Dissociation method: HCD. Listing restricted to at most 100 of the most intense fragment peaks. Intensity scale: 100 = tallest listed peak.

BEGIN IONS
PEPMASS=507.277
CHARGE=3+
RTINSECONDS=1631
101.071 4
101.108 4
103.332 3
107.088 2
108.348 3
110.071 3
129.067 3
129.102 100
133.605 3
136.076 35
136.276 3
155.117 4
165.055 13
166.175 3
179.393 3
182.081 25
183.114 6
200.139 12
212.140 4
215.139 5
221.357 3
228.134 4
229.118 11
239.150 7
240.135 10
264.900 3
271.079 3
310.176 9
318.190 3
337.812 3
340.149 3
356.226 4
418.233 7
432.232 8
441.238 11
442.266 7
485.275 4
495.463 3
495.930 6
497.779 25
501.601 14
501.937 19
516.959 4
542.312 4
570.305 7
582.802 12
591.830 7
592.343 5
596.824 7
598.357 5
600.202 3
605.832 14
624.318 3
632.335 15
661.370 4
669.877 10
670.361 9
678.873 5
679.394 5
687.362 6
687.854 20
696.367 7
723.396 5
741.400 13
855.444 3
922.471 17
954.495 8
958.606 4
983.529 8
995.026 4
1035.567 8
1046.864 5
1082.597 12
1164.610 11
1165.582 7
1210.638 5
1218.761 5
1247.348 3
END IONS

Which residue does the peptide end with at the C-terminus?
Tyrosine, i.e. Y.

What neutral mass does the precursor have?
1518.809 Da = 3 × (m/z − 1.00728).

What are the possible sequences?
- KQVEIAQREGAKY	very strong

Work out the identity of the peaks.
136.076 (immonium Y), 182.081 (y1), 687.854 (y12-NH3++), 501.937 (precursor-NH3+++ M+1), 922.471 (y8), 632.335 (y11++), 501.601 (precursor-NH3+++), 605.832 (b11++), 200.139 (internal AK), 582.802 (y10++), 1082.597 (b9), 229.118 (internal VE), 1164.610 (y10), 669.877 (b12++), 240.135 (b2-NH3), 310.176 (y2), 1035.567 (y9), 239.150 (b2-H2O), 570.305 (b10++), 696.367 (y12++), 596.824 (b11-H2O++), 687.362 (y12-H2O++), 1210.638 (b11), 598.357 (b5), 356.226 (b3), 101.071 (immonium Q), 485.275 (b4), 661.370 (b12-NH3++), 228.134 (internal QV), 101.108 (a1), 129.067 (internal GA)

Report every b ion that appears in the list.
b3, b4, b5, b9, b10, b11 and b12.

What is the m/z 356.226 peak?
m/z: 356.226 | Ion: b3 | Description: the first 3 residues (KQV), charge 1+

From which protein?
Argininosuccinate synthase (ASS1, P00966), residues 101 to 113.